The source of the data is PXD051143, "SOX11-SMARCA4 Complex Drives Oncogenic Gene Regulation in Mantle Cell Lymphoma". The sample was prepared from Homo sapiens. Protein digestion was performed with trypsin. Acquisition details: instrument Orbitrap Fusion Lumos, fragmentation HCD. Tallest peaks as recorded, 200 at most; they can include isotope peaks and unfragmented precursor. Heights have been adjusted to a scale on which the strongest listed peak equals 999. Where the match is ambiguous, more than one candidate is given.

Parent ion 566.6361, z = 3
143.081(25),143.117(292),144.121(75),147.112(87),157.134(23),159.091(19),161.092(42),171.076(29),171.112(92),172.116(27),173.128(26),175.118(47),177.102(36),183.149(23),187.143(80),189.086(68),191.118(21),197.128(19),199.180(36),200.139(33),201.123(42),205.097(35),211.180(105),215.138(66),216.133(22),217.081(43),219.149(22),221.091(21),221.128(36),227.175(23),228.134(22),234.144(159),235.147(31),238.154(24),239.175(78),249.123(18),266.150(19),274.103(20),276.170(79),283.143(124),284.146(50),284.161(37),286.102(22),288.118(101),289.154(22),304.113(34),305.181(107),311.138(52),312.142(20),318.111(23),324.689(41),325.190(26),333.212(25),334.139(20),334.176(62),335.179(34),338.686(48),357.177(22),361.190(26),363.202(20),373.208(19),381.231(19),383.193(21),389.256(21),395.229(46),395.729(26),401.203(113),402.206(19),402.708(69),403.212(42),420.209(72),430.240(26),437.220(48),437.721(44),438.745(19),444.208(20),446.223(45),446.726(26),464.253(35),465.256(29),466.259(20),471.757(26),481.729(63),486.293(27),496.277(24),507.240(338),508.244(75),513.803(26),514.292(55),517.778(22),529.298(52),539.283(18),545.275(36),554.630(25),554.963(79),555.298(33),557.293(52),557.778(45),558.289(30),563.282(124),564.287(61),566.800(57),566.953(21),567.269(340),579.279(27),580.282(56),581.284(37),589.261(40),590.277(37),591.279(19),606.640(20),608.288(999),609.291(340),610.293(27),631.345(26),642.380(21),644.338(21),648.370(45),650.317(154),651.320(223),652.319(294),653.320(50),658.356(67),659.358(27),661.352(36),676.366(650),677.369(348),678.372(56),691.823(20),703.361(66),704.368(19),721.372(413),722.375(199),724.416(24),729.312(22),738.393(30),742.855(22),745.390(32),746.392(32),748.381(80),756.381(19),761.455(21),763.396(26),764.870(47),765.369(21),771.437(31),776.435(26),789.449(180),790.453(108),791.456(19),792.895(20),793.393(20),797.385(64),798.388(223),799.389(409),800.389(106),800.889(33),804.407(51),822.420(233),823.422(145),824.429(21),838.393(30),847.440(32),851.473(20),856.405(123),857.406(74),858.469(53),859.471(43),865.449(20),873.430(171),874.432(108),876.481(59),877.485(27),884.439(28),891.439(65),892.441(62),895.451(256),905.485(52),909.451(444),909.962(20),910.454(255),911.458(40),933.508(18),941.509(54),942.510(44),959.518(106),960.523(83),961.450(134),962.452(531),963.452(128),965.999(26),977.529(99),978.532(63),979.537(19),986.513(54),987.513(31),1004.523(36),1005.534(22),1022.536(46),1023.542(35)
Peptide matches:
1) FKSEALLSTLTSDASK (confidence 0.99)
PTMs: none
Formula: C74H124N18O27
Theoretical neutral mass: 1696.8883 Da
Explained intensity: 53%
Backbone bonds with an ion: 13 of 15
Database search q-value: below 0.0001
Neutral mass: 1696.886 Da
Assignments:
mz,ion
147.112,y1
161.092,internal ST-CO
171.076,internal ST-H2O
173.128,internal LS-CO
187.143,internal TL-CO
189.086,internal ST
197.128,internal TL-H2O
199.180,internal LL-CO
201.123,internal LS
215.138,internal TL
216.133,y2-H2O
217.081,internal SE
227.175,internal LL
234.144,y2
235.147,y2 iso1
274.103,internal SDA
276.170,b2
286.102,internal TSD-H2O
288.118,internal SEA
304.113,internal TSD
305.181,y3
338.686,b6^2
361.190,y7^2
363.202,b3
395.229,b7^2
395.729,b7^2 iso1
401.203,internal SEAL
402.206,internal SEAL iso1
402.708,y8-H2O^2
403.212,y8-H2O^2 iso1
420.209,y4
438.745,b8^2
446.223,y9-H2O^2
446.726,y9-H2O^2 iso1
507.240,y5
508.244,y5 iso1
545.275,b5-H2O
563.282,b5
564.287,b5 iso1
590.277,y6-H2O
591.279,y6-H2O iso1
608.288,y6
609.291,y6 iso1
610.293,y6 iso2
648.370,a6
658.356,b6-H2O
659.358,b6-H2O iso1
676.366,b6
677.369,b6 iso1
678.372,b6 iso2
703.361,y7-H2O
704.368,y7-H2O iso1
721.372,y7
722.375,y7 iso1
761.455,a7
771.437,b7-H2O
789.449,b7
790.453,b7 iso1
791.456,b7 iso2
804.407,y8-H2O
822.420,y8
823.422,y8 iso1
824.429,y8 iso2
858.469,b8-H2O
859.471,b8-H2O iso1
876.481,b8
877.485,b8 iso1
891.439,y9-H2O
892.441,y9-H2O iso1
909.451,y9
910.454,y9 iso1
911.458,y9 iso2
959.518,b9-H2O
960.523,b9-H2O iso1
977.529,b9
978.532,b9 iso1
979.537,b9 iso2
1004.523,y10-H2O
1005.534,y10-H2O iso1
1022.536,y10
1023.542,y10 iso1
Probably co-isolated: GIYFADMVSK/2 at m/z 565.78, with b2 171.112, y3 333.212, b3 334.176, y4 464.253, y5 579.279, y6 650.317, y7 797.385